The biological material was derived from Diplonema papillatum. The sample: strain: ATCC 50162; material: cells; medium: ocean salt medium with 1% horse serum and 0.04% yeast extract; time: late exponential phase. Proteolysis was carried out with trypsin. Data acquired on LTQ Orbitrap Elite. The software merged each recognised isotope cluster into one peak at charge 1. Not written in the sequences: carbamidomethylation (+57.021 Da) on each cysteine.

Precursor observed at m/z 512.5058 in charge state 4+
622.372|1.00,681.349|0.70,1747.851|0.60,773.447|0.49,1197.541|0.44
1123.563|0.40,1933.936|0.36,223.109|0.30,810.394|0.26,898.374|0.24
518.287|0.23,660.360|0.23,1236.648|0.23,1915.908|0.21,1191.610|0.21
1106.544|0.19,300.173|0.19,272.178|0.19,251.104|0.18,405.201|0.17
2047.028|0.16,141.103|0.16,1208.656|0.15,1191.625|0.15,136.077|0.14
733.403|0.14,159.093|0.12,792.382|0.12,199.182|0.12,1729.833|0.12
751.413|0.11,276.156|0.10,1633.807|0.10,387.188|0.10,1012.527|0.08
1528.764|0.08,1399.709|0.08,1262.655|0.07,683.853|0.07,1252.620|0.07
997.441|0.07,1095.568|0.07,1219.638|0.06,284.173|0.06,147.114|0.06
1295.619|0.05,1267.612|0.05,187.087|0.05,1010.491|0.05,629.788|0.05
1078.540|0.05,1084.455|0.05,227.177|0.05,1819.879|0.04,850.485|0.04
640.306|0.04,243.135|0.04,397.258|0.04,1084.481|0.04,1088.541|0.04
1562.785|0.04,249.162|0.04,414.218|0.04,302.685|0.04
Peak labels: 147.114 = y1 +K; 276.156 = y2 +E; 405.201 = y3 +E; 518.287 = y4 +L; 681.349 = y5 +Y; 810.394 = y6 +E; 1933.936 = y15; 227.177 = b2 +II; 387.188 = y3-H2O; 792.382 = y6-H2O; 1915.908 = y15-H2O; 1106.544 = b9-H2O; 199.182 = a2; 2047.028 = precursor; 136.077 = immonium Y
Best match: IICHLKDDQ(deam)LEYLEEK
P(correct): 85%
Not ruled out: IICHLKDDQLEYLEEK with an M+1 precursor 5%
Theoretical neutral mass: 2045.9980 Da
Matched intensity: 29%
Bond coverage: 8 of 15
From protein: Heat shock protein 90 (HSP-90, Q8I8Z4)
Residues: 148-163
Observed mass: 2045.994 Da
Order not shown by the fragments: C3-L10